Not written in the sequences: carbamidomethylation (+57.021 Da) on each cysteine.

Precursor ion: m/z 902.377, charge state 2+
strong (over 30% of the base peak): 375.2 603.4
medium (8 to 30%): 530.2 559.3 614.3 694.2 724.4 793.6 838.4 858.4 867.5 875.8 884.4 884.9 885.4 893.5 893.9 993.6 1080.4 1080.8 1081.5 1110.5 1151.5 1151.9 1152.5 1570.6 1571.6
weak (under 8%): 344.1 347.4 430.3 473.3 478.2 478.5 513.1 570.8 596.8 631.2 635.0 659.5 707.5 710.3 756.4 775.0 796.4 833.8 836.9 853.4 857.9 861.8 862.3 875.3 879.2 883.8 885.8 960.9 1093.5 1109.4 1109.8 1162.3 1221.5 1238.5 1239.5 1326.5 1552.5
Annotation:
347.4 y3 +ISK
478.2 y4 +M
694.2 y6 +SE
993.6 y9 +NNA
1080.8 y10 +S
1151.5 y11 +A
1238.5 y12 +S
793.6 y15 2+ +AM[+15.9949]E
836.9 y16 2+ +S
724.4 b7
1110.5 b11
1326.5 b13 +SE
1570.6 b15 +MI
862.3 y8-NH3
1221.5 y12-NH3
1093.5 b11-NH3
893.5 parent-H2O 2+
1239.5 y12 iso1
1571.6 b15 iso1
Sequences that fit:
  MSAM[+15.9949]ESASNNASEMISK | strong
  M[+15.9949]SAMESASNNASEMISK | very weak
Modified residues: oxidation on M4; Chemical formula: C69H118N20O30S3; Matched intensity: 29%; Bonds covered: 10 of 16; Protein match: ATP synthase subunit gamma (AB1Y20_003117, A0AB34JB12); Residues: 232-248; Organism: Prymnesium parvum; Measured neutral mass: 1802.739 Da; Order not shown by the fragments: A3-E5, N9-A11, S12-E13, S16-K17

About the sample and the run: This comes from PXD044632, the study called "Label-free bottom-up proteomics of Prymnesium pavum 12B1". Organism(s): Prymnesium parvum. Sample conditions: strain: 12B1; material: lyophilized cell pellet; extract: tryptic peptides (urea/SDS lysate). Digestion protease: trypsin. These are CID spectra acquired on Orbitrap Fusion. Expect fragment mass errors of up to 0.5 m/z.